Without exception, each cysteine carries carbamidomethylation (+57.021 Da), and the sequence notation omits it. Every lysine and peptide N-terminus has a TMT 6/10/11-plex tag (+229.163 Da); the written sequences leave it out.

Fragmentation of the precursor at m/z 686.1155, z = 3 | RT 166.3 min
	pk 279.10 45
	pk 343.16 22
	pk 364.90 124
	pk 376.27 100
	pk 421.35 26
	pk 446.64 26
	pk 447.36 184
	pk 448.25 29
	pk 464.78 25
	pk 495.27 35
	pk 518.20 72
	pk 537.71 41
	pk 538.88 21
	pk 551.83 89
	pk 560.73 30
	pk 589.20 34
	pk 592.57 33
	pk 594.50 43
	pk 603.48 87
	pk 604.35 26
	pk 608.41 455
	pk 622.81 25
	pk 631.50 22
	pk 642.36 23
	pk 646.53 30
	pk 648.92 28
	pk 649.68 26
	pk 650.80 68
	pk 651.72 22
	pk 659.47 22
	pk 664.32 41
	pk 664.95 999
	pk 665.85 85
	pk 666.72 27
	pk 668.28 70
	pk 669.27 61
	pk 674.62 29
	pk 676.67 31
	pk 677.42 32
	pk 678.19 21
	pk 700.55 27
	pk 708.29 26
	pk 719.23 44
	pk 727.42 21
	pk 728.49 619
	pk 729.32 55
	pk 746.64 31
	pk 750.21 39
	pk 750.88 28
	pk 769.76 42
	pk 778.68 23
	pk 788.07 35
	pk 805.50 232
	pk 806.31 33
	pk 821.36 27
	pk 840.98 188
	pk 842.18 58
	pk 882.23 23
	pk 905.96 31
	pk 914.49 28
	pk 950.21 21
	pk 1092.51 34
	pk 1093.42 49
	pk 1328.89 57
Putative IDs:
1. LHAPLLDLLLPLAAK (99%)
Modifications: only the fixed ones
Molecular formula: C93[13C]8H172N20[15N]2O22
Theoretical neutral mass: 2055.3226 Da
From protein: Heatr6 protein (PAPYR_3026, A0ABQ8UNM1)
Protein positions: 78-92
Taxon: Paratrimastix pyriformis
Neutral mass: 2055.325 Da
Residues the ladder does not order: L1-D7, L12-A13
Peak labels:
mz,ion
364.90,y5(2+)
376.27,y1
421.35,y6(2+)
447.36,y2
448.25,y2+i
495.27,b7(2+)
551.83,b8(2+)
608.41,b9(2+)
631.50,y4
664.95,b10(2+)
728.49,y5
729.32,y5+i
805.50,b13(2+)
840.98,b14(2+)
1328.89,b10

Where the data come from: The sample comes from Paratrimastix pyriformis. Experimental condition: material: cells; tmt channels: differential centrifugation subcellular fractions (LOPIT). The sample was digested using trypsin. Acquisition: CID on Orbitrap Fusion. Fragment m/z values are accurate only to about 0.5.